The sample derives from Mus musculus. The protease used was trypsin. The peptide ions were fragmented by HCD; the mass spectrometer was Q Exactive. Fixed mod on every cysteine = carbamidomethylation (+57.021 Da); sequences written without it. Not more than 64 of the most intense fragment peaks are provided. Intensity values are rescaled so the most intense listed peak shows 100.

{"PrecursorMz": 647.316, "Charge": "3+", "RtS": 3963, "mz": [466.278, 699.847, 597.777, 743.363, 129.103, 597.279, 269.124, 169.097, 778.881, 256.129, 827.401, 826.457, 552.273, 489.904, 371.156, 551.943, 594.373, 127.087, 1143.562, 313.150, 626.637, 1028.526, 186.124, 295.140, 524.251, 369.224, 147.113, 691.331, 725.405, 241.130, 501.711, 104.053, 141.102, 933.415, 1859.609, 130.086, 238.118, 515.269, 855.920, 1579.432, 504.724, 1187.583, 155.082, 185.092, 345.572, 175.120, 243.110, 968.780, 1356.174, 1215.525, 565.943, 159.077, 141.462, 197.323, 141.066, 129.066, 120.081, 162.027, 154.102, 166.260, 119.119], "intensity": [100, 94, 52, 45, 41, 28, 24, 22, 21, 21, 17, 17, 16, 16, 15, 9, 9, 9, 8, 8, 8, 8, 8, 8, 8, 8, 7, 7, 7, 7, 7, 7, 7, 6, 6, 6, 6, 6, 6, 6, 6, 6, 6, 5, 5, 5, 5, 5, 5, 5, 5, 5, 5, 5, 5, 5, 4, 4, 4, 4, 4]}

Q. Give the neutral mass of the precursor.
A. Taking the proton mass 1.00728 off the m/z and then multiplying by 3 gives 1938.926 Da.

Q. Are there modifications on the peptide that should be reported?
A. No.

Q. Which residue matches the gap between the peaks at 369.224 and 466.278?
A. Observed 97.054, residue mass 97.053, matched to proline (P).

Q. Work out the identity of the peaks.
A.
ion	m/z
y1 +R	175.120
y3 +PP	369.224
y4 +P	466.278
y5 +K	594.373
y6 +M	725.405
y7 +T	826.457
y9 +AM	1028.526
y10 +D	1143.562
y13++ +PSA	699.847
y14++ +S	743.363
y15++ +A	778.881
y16++ +P	827.401
y17++ +G	855.920
b2 +AG	129.066
b14	1215.525
y13-NH3++	691.331
b4-H2O	269.124
b7-H2O	524.251
int. GP-CO	127.087
int. GT-H2O	141.066
int. PA-CO	141.102
int. GP	155.082
int. GT	159.077
int. PA	169.097
int. SP	185.092
int. TGP-H2O	238.118
int. TGP	256.129
int. GTGP	313.150
int. PSAD	371.156
M immonium	104.053

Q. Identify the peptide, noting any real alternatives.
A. AGTGPASPSADAMTMKPPPR (99%)

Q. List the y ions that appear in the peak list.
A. y1, y3, y4, y5, y6, y7, y9, y10, y13, y14, y15, y16 and y17.

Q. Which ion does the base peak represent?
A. The ion y4 accounts for m/z 466.278: the last 4 residues (PPPR), charge 1+.

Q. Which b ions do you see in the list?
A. b2 and b14.

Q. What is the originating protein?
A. Contactin-2 (Cntn2, Q61330), residues 896 to 915.